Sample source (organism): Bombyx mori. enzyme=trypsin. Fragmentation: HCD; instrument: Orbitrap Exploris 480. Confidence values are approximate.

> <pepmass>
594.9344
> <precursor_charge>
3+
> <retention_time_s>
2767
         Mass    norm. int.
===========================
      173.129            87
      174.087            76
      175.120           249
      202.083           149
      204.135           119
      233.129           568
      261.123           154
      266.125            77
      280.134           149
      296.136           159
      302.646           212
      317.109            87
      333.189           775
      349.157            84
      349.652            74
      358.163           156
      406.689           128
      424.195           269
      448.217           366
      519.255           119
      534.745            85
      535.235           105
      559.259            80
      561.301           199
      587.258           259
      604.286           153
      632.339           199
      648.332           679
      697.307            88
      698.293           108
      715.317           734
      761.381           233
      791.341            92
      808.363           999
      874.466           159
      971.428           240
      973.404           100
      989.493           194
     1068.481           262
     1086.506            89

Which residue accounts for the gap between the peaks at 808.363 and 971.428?
Spacing 163.065 -> tyrosine (Y), residue mass 163.063.

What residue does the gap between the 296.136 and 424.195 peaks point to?
Difference 128.059, in line with glutamine (Q) (residue mass 128.059).

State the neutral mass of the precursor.
Multiplying (m/z − 1.00728) by 3 gives a neutral mass of 1781.781 Da.

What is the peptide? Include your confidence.
#1 TGHQYQPYC(cam)SIDGTR, 0.99

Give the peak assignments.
{"y7": 808.363, "y3": 333.189, "b6": 715.317, "y6": 648.332, "int PY-28": 233.129, "y4": 448.217, "b4": 424.195, "y9": 1068.481, "b5": 587.258, "y1": 175.120, "y8": 971.428, "y5": 561.301, "b3": 296.136, "b6^2+": 358.163, "int PY": 261.123, "b7^2+": 406.689, "b6-17": 698.293, "y7-17": 791.341, "b6-18": 697.307, "y9^2+": 534.745, "b6-18^2+": 349.157, "int HQ": 266.125, "b6-17^2+": 349.652}

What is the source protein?
Vitellogenin (VG, Q27309), residues 1443 to 1457; it is shared, with other genes numbering 1.

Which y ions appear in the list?
y1, y3, y4, y5, y6, y7, y8 and y9.

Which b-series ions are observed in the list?
b3, b4, b5, b6 and b7.

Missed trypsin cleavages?
Zero.